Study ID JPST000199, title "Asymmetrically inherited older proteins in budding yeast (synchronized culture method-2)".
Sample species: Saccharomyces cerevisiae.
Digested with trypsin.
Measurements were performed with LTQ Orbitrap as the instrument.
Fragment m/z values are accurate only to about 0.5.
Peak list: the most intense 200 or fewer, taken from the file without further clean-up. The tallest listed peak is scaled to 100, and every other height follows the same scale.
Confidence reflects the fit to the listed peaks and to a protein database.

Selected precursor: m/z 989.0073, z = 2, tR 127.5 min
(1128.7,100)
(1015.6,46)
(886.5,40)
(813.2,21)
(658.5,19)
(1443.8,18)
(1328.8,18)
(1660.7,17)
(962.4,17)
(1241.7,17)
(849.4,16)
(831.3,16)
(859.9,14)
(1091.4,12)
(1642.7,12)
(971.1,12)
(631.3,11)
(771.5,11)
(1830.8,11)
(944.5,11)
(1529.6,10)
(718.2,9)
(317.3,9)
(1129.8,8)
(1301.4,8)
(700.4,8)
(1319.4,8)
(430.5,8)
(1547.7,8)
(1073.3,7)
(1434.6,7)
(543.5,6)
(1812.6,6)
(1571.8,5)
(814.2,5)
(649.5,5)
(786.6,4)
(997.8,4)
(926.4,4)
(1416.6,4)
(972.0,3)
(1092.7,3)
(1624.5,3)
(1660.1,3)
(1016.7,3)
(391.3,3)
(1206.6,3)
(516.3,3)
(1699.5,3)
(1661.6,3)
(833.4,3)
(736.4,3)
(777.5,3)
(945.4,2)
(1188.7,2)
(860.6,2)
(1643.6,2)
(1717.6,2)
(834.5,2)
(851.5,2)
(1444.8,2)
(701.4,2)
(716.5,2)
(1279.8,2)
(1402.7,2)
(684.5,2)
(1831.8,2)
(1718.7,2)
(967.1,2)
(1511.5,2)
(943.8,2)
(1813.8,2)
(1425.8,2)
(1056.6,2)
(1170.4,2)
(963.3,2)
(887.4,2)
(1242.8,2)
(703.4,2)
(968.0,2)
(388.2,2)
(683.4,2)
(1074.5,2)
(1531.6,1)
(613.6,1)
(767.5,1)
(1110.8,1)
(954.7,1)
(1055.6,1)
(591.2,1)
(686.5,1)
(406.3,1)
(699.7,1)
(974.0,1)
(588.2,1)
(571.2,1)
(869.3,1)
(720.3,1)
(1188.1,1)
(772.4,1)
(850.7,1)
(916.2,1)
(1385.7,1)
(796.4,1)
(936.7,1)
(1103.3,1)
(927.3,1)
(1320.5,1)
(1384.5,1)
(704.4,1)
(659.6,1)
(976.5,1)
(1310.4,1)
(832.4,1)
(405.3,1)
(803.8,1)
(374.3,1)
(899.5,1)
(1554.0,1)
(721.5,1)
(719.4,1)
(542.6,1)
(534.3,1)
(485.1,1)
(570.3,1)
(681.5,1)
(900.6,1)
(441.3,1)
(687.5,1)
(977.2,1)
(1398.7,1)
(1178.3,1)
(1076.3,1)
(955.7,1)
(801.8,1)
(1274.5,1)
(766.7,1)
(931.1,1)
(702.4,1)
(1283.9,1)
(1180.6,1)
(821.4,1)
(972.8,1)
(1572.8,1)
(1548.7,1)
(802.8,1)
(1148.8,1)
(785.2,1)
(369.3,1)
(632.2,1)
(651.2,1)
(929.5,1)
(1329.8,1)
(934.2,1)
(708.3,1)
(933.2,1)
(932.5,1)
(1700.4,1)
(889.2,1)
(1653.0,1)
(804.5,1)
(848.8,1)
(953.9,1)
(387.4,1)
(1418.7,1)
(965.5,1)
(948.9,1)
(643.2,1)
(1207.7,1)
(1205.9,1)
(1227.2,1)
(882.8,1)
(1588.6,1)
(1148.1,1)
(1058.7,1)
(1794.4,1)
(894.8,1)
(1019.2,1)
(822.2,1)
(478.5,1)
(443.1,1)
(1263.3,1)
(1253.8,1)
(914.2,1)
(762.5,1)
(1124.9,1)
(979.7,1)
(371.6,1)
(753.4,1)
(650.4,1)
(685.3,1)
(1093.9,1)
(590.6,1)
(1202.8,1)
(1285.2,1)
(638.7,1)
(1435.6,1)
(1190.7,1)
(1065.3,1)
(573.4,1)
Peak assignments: y3 +GIK 317.3 | y4 +L 430.5 | y5 +L 543.5 | y6 +D 658.5 | y7 +L 771.5 | y8 +D 886.5 | y9 +E 1015.6 | y10 +L 1128.7 | y11 +I 1241.7 | y12 +S 1328.8 | y13 +D 1443.8 | y14 +Q 1571.8 | y14++ 786.6 | y15++ +F 859.9 | b6 736.4 | b7 +I 849.4 | b8 +L 962.4 | b9 +E 1091.4 | b10 +D 1206.6 | b11 +L 1319.4 | b12 +D 1434.6 | b13 +L 1547.7 | b14 +L 1660.7 | b16 +GI 1830.8 | y14-H2O++ 777.5 | b4-H2O 516.3 | b5-H2O 631.3 | b6-H2O 718.2 | b7-H2O 831.3 | b8-H2O 944.5 | b11-H2O 1301.4 | b12-H2O 1416.6 | b13-H2O 1529.6 | b14-H2O 1642.7 | y6 isotope 659.6 | b6-H2O isotope 719.4 | y7 isotope 772.4 | y8 isotope 887.4 | b8 isotope 963.3 | y9 isotope 1016.7 | y10 isotope 1129.8 | b10 isotope 1207.7 | y11 isotope 1242.8 | b11 isotope 1320.5 | y12 isotope 1329.8 | b12 isotope 1435.6 | y13 isotope 1444.8 | b13 isotope 1548.7 | y14 isotope 1572.8 | b14-H2O isotope 1643.6 | b14 isotope 1661.6 | b16 isotope 1831.8
Sequence: EEFQDSILEDLDLLGIK
Assignment confidence: near certain, 99%
Chemical formula: C88H141N19O32; Calculated monoisotopic mass: 1975.9990 Da; Precursor error: +0.5 ppm; Explained intensity: 69%; Bond coverage: 14 of 16; Source protein: Glutamate--tRNA ligase, cytoplasmic (GUS1, P46655); Observed mass: 1976.000 Da